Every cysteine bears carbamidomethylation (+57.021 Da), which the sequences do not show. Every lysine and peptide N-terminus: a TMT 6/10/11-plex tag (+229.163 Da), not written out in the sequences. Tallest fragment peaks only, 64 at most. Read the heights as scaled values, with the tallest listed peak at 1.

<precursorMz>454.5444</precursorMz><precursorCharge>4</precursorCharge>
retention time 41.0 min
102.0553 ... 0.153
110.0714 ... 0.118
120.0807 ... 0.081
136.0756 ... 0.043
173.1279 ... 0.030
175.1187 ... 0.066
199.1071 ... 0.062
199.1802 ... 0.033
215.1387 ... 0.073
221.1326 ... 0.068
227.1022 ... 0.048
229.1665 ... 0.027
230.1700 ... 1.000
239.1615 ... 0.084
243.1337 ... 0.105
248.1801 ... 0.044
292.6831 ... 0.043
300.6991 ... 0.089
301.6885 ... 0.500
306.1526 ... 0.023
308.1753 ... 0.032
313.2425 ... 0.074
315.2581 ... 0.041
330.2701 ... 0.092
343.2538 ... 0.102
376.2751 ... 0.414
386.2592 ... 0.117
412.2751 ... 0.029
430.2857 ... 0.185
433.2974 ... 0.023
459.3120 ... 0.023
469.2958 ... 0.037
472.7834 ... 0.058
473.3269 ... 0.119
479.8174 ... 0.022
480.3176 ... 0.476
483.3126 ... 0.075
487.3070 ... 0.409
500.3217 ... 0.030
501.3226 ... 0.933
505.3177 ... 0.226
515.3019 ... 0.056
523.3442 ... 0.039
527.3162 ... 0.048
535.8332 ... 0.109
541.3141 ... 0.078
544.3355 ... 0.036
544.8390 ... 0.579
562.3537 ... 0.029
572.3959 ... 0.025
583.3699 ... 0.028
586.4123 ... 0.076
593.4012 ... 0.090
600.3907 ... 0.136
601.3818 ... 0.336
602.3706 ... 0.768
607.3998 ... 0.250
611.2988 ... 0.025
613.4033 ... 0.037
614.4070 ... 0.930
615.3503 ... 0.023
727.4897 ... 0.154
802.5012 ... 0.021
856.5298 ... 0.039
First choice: ISALLEKPEK
Estimated confidence: near certain
Lower-ranked matches: none close
Mods: only the fixed ones
Monoisotopic mass: 1814.1486 Da
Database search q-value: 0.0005
Assignments: 230.1700 = cleaved tag, 501.3226 = b3, 614.4070 = b4, 602.3706 = y3, 544.8390 = y5++, 301.6885 = y3++, 480.3176 = y4++, 376.2751 = y1, 487.3070 = y2-H2O, 601.3818 = y6++, 607.3998 = b7++, 505.3177 = y2, 430.2857 = b2, 727.4897 = b5, 102.0553 = E immonium, 600.3907 = internal LEK, 473.3269 = a3, 535.8332 = y5-H2O++, 243.1337 = internal LE, 343.2538 = b1, 586.4123 = a4, 483.3126 = b3-H2O, 215.1387 = internal LE-CO, 199.1071 = internal PE-CO, 227.1022 = internal PE, 292.6831 = y3-H2O++, 315.2581 = a1, 856.5298 = b6, 412.2751 = b2-H2O

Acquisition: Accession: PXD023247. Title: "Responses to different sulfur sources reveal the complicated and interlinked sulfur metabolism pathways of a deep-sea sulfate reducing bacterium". Sample: Oceanidesulfovibrio marinus. Conditions of this sample: run type: fraction series; strain: CS1; material: cells. Peptides were produced with trypsin as the protease. Fragmentation: HCD; instrument: Q Exactive Plus.